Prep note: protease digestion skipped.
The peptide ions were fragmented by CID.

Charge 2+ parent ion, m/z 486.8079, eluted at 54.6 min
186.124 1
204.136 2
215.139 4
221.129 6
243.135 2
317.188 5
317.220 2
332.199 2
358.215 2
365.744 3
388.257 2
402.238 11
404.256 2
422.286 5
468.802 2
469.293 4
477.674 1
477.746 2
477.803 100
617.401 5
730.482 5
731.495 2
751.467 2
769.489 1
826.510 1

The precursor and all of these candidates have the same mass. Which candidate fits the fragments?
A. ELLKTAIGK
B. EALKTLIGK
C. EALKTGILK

Which one? A, ELLKTAIGK. Ion matches (b and y): 10 for A, 5 for B and 2 for C.

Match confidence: 99%
Ions assigned: 186.124 y2-H2O, 204.136 y2, 215.139 a2, 243.135 b2, 317.220 y3, 365.744 y7^2, 388.257 y4, 422.286 y8^2, 477.803 p-H2O^2, 617.401 y6, 730.482 y7, 751.467 b7-H2O, 769.489 b7, 826.510 b8